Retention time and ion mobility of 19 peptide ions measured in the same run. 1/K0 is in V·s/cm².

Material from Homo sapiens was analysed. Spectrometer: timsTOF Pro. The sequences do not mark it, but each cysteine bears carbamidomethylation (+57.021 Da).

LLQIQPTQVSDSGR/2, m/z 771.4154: 48.7 min, 1/K0 1.022
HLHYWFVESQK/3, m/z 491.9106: 43.0 min, 1/K0 0.814
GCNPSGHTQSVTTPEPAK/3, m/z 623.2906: 22.9 min, 1/K0 0.842
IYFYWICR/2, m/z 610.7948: 79.7 min, 1/K0 0.944
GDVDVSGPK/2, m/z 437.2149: 20.5 min, 1/K0 0.767
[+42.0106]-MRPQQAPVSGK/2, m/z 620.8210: 28.3 min, 1/K0 0.928
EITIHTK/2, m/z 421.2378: 15.1 min, 1/K0 0.789
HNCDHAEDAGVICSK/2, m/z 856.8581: 19.0 min, 1/K0 1.061
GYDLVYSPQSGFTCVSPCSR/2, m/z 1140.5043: 68.1 min, 1/K0 1.227
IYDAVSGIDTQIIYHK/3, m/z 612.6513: 63.4 min, 1/K0 0.915
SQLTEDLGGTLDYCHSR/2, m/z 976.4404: 53.4 min, 1/K0 1.205
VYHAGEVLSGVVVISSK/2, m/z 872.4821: 58.7 min, 1/K0 1.104
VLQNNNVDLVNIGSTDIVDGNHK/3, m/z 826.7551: 64.7 min, 1/K0 1.067
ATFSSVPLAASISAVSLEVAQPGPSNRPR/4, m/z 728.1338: 86.1 min, 1/K0 0.972
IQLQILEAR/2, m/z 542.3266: 60.8 min, 1/K0 0.901
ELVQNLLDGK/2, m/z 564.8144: 58.8 min, 1/K0 0.913
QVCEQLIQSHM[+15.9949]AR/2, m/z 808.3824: 29.7 min, 1/K0 1.056
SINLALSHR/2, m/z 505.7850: 32.3 min, 1/K0 0.862
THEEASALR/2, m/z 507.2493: 4.0 min, 1/K0 0.840